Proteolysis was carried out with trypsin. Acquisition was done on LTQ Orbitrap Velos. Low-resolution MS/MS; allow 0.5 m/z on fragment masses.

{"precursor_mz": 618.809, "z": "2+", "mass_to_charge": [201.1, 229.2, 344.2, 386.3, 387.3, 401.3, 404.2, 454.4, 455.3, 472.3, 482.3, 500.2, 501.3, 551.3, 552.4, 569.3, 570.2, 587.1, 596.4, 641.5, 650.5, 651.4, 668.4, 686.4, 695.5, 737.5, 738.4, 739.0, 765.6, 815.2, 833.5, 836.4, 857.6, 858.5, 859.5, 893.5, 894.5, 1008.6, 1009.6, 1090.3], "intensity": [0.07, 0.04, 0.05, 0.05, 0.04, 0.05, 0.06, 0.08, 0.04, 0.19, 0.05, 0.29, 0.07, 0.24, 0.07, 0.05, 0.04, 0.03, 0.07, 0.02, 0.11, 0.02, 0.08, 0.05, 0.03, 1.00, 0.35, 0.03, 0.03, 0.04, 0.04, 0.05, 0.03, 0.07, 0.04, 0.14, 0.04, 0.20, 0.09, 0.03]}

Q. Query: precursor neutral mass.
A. 1235.603 Da. Working: subtract the proton mass 1.00728 from the m/z, then multiply by 2.

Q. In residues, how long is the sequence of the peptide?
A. It contains 11 residues.

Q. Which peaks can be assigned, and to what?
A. 404.2 (y3) | 551.3 (y4) | 650.5 (y5) | 737.5 (y6) | 836.4 (y7) | 893.5 (y8) | 1008.6 (y9) | 229.2 (b2) | 344.2 (b3) | 401.3 (b4) | 500.2 (b5) | 686.4 (b7) | 833.5 (b8) | 386.3 (y3-18) | 482.3 (b5-18) | 569.3 (b6-18) | 668.4 (b7-18) | 472.3 (a5) | 501.3 (b5 13C) | 552.4 (y4 13C) | 651.4 (y5 13C) | 738.4 (y6 13C) | 894.5 (y8 13C) | 1009.6 (y9 13C)

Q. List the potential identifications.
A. DLDGVSVFEQK
Estimated confidence: 0.99
Lower-ranked matches: n/a

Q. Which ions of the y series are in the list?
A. y3, y4, y5, y6, y7, y8 and y9.

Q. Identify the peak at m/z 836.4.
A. m/z: 836.4 | Ion: y7 | Description: the last 7 residues (VSVFEQK), charge 1+